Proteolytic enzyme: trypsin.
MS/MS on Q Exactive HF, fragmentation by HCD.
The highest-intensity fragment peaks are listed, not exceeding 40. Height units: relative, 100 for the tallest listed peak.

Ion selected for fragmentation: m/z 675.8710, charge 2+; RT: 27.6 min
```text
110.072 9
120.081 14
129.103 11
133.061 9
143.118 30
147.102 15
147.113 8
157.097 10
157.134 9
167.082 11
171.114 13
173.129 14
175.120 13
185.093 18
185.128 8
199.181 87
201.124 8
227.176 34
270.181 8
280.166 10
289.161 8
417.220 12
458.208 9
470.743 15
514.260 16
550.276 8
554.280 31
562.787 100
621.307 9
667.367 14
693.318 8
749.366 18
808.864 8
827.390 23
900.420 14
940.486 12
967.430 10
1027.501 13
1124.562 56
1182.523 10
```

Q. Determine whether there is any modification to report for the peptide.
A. The answer is yes: carbamidomethylation on C6.

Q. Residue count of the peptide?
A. The peptide is 11 residues long.

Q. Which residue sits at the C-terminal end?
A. Arginine, R.

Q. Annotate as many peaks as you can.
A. 110.07 is imm H, 157.10 is int PS-CO, 167.08 is int PS-H2O, 173.13 is int SL-CO, 175.12 is y1, 185.09 is int PS, 199.18 is a2, 201.12 is int SL, 227.18 is b2, 289.16 is y2, 417.22 is y3, 458.21 is int PSLC[Carbamidomethyl], 470.74 is y7 2+, 514.26 is y8 2+, 554.28 is y4, 562.79 is y9 2+, 667.37 is y5, 827.39 is y6, 940.49 is y7, 1027.50 is y8, 1124.56 is y9

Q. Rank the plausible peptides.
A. {"IIPSLC[Carbamidomethyl]IHQNR": "99%"}

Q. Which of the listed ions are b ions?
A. b2.

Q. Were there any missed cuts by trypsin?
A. No, none.